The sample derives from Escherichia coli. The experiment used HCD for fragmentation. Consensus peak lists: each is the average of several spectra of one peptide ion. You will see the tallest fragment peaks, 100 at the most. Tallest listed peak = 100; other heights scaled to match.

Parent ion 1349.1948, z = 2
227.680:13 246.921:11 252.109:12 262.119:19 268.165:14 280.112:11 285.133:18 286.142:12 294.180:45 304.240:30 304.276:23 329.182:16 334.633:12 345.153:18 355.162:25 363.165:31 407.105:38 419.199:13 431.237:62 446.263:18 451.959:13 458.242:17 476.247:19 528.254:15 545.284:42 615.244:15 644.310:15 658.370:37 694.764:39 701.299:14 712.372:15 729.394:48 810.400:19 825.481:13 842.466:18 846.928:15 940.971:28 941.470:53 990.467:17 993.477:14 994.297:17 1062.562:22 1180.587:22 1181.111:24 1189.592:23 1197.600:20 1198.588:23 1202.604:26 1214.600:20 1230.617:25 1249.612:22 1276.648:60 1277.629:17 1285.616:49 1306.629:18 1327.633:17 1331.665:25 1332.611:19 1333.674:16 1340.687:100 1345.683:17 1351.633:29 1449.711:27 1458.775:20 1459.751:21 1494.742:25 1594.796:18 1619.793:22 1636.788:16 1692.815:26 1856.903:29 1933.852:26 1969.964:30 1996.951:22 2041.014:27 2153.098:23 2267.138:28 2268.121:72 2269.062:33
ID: FNTILIDFDRDVWGYIALNHFK
How sure: 0.99
Modified residues: none
Calculated mass: 2696.3751 Da
Cleavages seen: 13 of 21
Protein: Adenylosuccinate lyase (purB, P0AB89)
Protein's organism: Escherichia coli
Residues the ladder does not order: F1-N2, L5-D7, F8-V12, F21-K22
Peak assignments: b2 at 262.119 | y2 at 294.180 | internal-NTI at 329.182 | b3-H2O at 345.153 | b3 at 363.165 | internal-FDR at 419.199 | y3 at 431.237 | b4-H2O at 458.242 | b4 at 476.247 | y4-NH3 at 528.254 | y4 at 545.284 | y5 at 658.370 | y6-NH3 at 712.372 | y6 at 729.394 | y7-NH3 at 825.481 | y7 at 842.466 | b14²⁺ at 846.928 | y15²⁺ at 940.971 | y15²⁺+i at 941.470 | y9 at 1062.562 | b20²⁺ at 1202.604 | b11-H2O at 1332.611 | b11-NH3 at 1333.674 | precursor-NH3²⁺ at 1340.687 | b12 at 1449.711 | b14 at 1692.815 | b18 at 2153.098 | b19 at 2267.138 | b19+i at 2268.121